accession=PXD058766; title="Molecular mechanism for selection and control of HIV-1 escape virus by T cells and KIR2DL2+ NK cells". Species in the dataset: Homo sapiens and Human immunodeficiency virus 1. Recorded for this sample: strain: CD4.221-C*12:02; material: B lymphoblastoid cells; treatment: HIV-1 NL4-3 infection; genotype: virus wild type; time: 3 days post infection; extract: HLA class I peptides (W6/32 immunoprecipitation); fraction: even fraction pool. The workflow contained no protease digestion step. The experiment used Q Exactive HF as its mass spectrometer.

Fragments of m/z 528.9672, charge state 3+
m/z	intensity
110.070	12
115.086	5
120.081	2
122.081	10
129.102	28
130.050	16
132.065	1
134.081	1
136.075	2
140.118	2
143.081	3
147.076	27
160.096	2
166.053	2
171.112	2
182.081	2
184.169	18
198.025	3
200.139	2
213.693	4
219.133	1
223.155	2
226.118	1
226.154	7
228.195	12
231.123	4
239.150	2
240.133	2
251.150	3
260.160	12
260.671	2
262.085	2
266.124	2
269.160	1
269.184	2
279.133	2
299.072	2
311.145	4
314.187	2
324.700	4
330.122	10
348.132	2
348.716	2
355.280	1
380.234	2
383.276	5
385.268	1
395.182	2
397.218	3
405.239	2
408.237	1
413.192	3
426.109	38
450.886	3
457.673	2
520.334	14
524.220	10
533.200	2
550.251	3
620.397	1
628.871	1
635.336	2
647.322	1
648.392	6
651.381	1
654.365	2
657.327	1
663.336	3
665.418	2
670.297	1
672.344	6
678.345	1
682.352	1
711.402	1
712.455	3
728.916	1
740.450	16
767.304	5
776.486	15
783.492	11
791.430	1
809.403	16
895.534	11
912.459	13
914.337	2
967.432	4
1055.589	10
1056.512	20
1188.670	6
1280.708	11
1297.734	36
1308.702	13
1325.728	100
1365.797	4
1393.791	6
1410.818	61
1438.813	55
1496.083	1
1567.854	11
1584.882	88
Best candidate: RLIHQKHFQHIQ (confidence 0.99)
Calculated monoisotopic mass: 1583.8797 Da
Cleavages seen: 8 of 11
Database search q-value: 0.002
Measured neutral mass: 1583.880 Da
Labelled peaks:
* 147.076 = y1
* 260.160 = y2
* 397.218 = y3
* 672.344 = y5
* 809.403 = y6
* 383.276 = b3
* 520.334 = b4
* 260.671 = b4^2
* 648.392 = b5
* 324.700 = b5^2
* 776.486 = b6
* 1188.670 = b9
* 1325.728 = b10
* 1438.813 = b11
* 130.050 = y1-NH3
* 380.234 = b6-NH3^2
* 895.534 = b7-H2O
* 1308.702 = b10-NH3
* 654.365 = b10-H2O^2
* 711.402 = b11-NH3^2
* 355.280 = a3
* 620.397 = a5
* 1297.734 = a10
* 1410.818 = a11
* 1584.882 = parent
* 413.192 = internal HFQ
* 550.251 = internal HFQH
* 110.070 = Imm-H
* 120.081 = Imm-F